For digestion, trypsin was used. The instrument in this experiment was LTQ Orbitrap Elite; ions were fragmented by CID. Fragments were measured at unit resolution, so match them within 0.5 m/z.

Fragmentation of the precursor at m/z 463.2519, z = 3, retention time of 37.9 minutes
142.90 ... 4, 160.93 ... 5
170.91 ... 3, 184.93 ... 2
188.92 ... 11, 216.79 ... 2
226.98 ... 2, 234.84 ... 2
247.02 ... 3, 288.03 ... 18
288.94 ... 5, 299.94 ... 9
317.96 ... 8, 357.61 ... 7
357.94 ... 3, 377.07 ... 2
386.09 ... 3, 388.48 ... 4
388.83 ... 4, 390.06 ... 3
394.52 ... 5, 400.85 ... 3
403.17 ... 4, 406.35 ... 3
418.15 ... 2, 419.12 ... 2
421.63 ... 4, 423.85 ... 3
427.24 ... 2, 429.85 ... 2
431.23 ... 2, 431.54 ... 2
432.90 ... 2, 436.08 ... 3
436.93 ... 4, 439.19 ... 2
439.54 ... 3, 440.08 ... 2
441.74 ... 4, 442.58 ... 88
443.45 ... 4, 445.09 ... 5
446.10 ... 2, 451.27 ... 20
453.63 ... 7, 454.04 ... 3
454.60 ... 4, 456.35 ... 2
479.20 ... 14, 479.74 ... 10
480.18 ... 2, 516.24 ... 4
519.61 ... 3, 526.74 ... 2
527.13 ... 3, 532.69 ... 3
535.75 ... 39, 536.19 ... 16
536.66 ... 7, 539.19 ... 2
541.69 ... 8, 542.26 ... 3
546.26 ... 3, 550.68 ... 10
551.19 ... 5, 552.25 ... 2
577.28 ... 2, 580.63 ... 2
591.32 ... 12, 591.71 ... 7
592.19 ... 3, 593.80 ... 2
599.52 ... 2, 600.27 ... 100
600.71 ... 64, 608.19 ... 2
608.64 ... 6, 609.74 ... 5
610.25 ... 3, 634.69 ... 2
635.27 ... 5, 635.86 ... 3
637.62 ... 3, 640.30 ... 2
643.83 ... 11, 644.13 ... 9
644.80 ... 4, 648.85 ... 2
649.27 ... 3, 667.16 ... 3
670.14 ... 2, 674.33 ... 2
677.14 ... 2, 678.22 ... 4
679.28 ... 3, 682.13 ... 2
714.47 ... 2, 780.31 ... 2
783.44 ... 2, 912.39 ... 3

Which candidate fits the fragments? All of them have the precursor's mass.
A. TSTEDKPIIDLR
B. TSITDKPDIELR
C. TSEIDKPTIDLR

TSEIDKPTIDLR (C).

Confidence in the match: secure, 99%
Peaks accounted for: 188.92 b2 | 288.03 y2 | 299.94 b3-H2O | 317.96 b3 | 431.23 b4 | 479.20 y8 2+ | 516.24 y4 | 535.75 y9 2+ | 546.26 b5 | 550.68 b10 2+ | 591.32 y10-H2O 2+ | 600.27 y10 2+ | 643.83 y11 2+ | 674.33 b6